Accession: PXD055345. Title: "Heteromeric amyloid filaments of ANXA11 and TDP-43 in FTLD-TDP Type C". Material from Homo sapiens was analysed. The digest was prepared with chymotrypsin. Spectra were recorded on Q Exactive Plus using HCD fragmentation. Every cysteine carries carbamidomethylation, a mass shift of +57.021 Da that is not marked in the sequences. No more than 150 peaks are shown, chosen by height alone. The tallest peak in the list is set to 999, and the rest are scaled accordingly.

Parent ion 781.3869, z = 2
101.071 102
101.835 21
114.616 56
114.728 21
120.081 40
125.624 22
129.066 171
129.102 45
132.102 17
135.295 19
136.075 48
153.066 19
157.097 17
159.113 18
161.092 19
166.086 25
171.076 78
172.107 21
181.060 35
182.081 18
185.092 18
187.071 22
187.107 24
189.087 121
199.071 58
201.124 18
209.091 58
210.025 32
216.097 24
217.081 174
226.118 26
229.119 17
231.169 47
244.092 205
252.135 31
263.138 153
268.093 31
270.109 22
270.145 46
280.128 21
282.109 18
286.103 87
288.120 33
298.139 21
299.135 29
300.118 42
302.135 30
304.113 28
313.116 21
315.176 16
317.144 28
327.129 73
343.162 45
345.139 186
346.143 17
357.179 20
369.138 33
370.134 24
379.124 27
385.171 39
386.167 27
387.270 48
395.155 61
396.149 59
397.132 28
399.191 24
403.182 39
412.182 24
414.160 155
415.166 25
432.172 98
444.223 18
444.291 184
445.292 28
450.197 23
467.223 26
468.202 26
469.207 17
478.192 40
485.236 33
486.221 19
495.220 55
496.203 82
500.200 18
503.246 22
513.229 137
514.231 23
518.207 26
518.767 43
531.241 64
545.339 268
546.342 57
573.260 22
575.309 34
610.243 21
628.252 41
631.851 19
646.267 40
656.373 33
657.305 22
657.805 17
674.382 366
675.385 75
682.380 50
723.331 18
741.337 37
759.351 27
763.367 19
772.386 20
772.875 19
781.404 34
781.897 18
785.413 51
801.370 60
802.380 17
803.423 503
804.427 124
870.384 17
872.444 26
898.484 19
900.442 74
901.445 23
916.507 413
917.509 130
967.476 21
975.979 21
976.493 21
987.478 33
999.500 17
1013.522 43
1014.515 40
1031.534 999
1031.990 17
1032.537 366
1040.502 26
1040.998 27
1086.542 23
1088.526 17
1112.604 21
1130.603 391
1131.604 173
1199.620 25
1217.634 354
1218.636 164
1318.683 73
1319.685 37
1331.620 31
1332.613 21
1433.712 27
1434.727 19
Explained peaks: 132.102 (y1), 231.169 (y2), 387.270 (y3), 444.291 (y4), 545.339 (y5), 674.382 (y6), 803.423 (y7), 916.507 (y8), 1031.534 (y9), 1130.603 (y10), 1217.634 (y11), 1318.683 (y12), 1433.712 (y13), 129.066 (b2), 244.092 (b3), 345.139 (b4), 432.172 (b5), 531.241 (b6), 646.267 (b7), 759.351 (b8), 656.373 (y6-H2O), 785.413 (y7-H2O), 1013.522 (y9-H2O), 1199.620 (y11-H2O), 327.129 (b4-H2O), 414.160 (b5-H2O), 513.229 (b6-H2O), 628.252 (b7-H2O), 741.337 (b8-H2O), 870.384 (b9-H2O), 657.305 (b13-H2O^2), 101.071 (a2), 216.097 (a3), 317.144 (a4), 503.246 (a6), 772.386 (prec-H2O^2), 772.875 (prec-NH3^2), 159.113 (internal SV-CO), 161.092 (internal TS-CO), 171.076 (internal TS-H2O), 187.071 (internal AD), 187.107 (internal SV), 189.087 (internal TS), 199.071 (internal DT-H2O), 201.124 (internal DL-CO), 217.081 (internal DT), 229.119 (internal DL), 270.109 (internal ADT-H2O), 286.103 (internal DTS-H2O), 288.120 (internal ADT), 302.135 (internal SVD), 304.113 (internal DTS), 315.176 (internal TGR), 403.182 (internal DTSV), 346.143 (b4 M+1), 415.166 (b5-H2O M+1), 445.292 (y4 M+1), 514.231 (b6-H2O M+1), 546.342 (y5 M+1), 657.805 (b13-H2O^2 M+1), 675.385 (y6 M+1), 804.427 (y7 M+1), 917.509 (y8 M+1), 1032.537 (y9 M+1), 1131.604 (y10 M+1), 1218.636 (y11 M+1), 1319.685 (y12 M+1), 1434.727 (y13 M+1)
Call: GADTSVDLEETGRVL (0.99)
Molecular formula: C64H108N18O27
Matched intensity: 74%
Source protein: ATP synthase F(1) complex subunit alpha, mitochondrial (ATP5F1A, P25705)
Precursor neutral mass: 1560.759 Da